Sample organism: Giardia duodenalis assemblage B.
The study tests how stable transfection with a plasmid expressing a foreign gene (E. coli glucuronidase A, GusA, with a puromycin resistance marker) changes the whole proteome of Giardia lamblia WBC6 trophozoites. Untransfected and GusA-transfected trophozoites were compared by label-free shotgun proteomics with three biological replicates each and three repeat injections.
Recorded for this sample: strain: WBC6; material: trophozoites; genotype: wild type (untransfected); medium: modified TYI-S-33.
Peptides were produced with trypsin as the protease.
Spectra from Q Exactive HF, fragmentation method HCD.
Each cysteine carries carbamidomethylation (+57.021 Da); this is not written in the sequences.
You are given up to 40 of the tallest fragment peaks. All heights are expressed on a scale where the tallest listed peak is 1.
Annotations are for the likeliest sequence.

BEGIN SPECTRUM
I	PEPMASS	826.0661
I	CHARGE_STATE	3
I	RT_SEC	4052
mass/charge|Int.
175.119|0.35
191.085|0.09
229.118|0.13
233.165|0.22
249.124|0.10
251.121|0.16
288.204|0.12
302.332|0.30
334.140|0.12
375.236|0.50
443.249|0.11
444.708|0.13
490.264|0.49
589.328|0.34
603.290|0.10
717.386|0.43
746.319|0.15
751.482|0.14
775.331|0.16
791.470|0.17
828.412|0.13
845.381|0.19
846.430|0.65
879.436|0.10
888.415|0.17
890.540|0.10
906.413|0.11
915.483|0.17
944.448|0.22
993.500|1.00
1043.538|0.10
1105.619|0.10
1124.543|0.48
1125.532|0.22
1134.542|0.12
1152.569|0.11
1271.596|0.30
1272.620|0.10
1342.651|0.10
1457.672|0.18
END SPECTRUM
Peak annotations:
175.119 → y1
191.085 → a2
229.118 → int. LD
288.204 → y2
334.140 → int. DAF
375.236 → y3
443.249 → int. TLLD
490.264 → y4
589.328 → y5
717.386 → y6
775.331 → b8-H2O
828.412 → y7-H2O
846.430 → y7
888.415 → b9-H2O
906.413 → b9
993.500 → y8
1124.543 → y9
1134.542 → b11
1271.596 → y10
1342.651 → y11
1457.672 → y12
First choice: MSADSSLTLLDAFMFEQVDSLR [99%]
Modifications: none | Chemical formula: C107H170N26O37S2 | Monoisotopic mass: 2475.1662 Da | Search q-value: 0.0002 | Precursor neutral mass: 2475.176 Da